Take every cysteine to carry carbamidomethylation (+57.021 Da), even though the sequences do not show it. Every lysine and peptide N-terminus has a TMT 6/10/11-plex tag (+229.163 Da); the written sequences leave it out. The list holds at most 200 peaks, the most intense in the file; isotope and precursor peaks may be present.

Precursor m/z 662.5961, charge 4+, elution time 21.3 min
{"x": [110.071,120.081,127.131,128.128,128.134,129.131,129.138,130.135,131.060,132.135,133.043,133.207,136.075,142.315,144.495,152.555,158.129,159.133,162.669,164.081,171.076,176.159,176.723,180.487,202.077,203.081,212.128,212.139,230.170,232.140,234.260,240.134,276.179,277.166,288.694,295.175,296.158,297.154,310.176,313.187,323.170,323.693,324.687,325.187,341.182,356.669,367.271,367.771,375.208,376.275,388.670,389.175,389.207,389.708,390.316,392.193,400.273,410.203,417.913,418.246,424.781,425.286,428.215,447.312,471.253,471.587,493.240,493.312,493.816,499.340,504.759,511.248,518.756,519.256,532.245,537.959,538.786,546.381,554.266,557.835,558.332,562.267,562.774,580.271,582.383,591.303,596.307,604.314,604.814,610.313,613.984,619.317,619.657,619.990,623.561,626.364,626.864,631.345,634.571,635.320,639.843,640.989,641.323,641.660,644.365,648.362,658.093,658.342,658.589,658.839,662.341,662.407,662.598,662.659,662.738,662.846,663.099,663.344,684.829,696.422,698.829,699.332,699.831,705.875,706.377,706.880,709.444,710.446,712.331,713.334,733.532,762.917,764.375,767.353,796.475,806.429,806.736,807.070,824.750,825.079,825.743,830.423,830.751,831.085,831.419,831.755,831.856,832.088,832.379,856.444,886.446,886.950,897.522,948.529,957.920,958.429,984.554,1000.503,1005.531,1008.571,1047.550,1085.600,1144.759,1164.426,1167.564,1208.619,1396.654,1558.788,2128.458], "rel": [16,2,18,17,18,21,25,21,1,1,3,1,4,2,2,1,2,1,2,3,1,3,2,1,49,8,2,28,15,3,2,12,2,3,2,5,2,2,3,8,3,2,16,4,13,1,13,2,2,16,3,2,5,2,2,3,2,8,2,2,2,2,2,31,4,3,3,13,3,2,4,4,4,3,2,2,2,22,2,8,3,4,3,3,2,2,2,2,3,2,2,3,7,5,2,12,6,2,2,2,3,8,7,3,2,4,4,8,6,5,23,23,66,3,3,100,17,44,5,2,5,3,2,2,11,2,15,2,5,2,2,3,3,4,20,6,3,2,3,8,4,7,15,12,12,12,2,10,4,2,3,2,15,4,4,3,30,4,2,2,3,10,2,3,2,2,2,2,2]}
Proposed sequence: RFDEVCSLCHEHDKK
Match confidence: 99%
Modified residues: only the fixed ones; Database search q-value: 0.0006; Observed mass: 2646.355 Da
Peaks accounted for: 110.071 [imm. H], 120.081 [imm. F], 127.131 [reporter], 128.128 [reporter], 128.134 [reporter], 129.131 [reporter], 129.138 [reporter], 130.135 [reporter], 133.043 [imm. C(cam)], 230.170 [whole tag], 324.687 [b3 2+], 325.187 [b3 2+ 13C], 367.271 [y2 2+], 367.771 [y2 2+ 13C], 376.275 [y1], 389.207 [b4 2+], 389.708 [b4 2+ 13C], 417.913 [y6 3+], 418.246 [y6 3+ 13C], 424.781 [y3 2+], 425.286 [y3 2+ 13C], 471.253 [y7 3+], 471.587 [y7 3+ 13C], 493.312 [y4 2+], 493.816 [y4 2+ 13C], 518.756 [b6 2+], 519.256 [b6 2+ 13C], 537.959 [y9 3+], 557.835 [y5 2+], 558.332 [y5 2+ 13C], 562.267 [b7 2+], 562.774 [b7 2+ 13C], 591.303 [y10 3+], 626.364 [y6 2+], 626.864 [y6 2+ 13C], 631.345 [b3-NH3], 648.362 [b3], 658.093 [parent-H2O 4+], 658.342 [parent-NH3 4+], 658.589 [parent-NH3 4+ 13C], 658.839 [parent-NH3 4+ 13C2], 662.598 [parent 4+], 662.846 [parent 4+ 13C], 663.099 [parent 4+ 13C2], 663.344 [parent 4+ 13C3], 698.829 [b9 2+], 699.332 [b9 2+ 13C], 699.831 [b9 2+ 13C2], 706.377 [y7 2+], 706.880 [y7 2+ 13C], 733.532 [y2], 762.917 [y8 2+], 767.353 [b10 2+], 806.429 [y9 2+], 886.446 [y10 2+], 886.950 [y10 2+ 13C], 957.920 [b13 2+], 958.429 [b13 2+ 13C], 1000.503 [y12 2+], 1396.654 [b9]

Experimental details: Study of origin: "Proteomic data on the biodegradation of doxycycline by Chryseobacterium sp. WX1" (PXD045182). Biological source: Chryseobacterium sp. P567. The sample: strain: WX1; material: cells; time: 24 h; medium: doxycycline degradation medium. Digestion protease: trypsin. Note that the data were acquired on Orbitrap Exploris 480 with HCD fragmentation.